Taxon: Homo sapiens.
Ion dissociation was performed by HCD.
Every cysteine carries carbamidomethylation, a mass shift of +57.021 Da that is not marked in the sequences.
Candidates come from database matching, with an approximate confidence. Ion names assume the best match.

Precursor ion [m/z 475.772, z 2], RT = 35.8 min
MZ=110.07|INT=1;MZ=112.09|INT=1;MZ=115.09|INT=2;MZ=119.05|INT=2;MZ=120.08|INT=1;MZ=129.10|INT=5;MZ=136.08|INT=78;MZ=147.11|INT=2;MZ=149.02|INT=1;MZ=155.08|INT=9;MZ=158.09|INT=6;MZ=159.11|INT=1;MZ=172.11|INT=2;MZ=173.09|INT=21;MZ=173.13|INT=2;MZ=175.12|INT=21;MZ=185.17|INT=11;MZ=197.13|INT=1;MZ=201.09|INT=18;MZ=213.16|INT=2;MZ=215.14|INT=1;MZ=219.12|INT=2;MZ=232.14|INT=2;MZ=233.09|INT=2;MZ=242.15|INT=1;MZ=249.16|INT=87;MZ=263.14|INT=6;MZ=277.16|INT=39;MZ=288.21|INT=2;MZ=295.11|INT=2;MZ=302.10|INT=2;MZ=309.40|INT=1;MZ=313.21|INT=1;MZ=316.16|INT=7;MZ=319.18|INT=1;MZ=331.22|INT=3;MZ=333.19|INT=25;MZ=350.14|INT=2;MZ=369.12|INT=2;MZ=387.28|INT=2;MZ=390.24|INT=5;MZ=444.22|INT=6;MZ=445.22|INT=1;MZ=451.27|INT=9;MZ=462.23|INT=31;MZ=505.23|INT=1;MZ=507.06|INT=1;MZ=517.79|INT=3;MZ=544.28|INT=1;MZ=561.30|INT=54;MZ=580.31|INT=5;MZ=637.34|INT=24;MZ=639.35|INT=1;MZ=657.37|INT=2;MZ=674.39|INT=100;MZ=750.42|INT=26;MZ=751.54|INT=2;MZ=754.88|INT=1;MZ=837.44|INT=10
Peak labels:
- 175.12: y1 +R
- 232.14: y2 +G
- 333.19: y3 +T
- 462.23: y4 +E
- 561.30: y5 +V
- 674.39: y6 +L
- 837.44: y7 +Y
- 277.16: b2 +LY
- 390.24: b3 +L
- 158.09: y1-NH3
- 316.16: y3-NH3
- 444.22: y4-H2O
- 544.28: y5-NH3
- 657.37: y6-NH3
- 249.16: a2
- 185.17: internal LV-CO
- 213.16: internal LV
- 112.09: immonium R-NH3
- 136.08: immonium Y
Likeliest peptide: LYLVETGR
Assignment confidence: near certain, 99%
Other contenders: none found
Mods: none | Chemical formula: C43H71N11O13 | Explained intensity: 74% | Backbone bonds with an ion: 7 of 7 | Protein match: ER membrane protein complex subunit 1 (EMC1, Q8N766) | Location: 377-384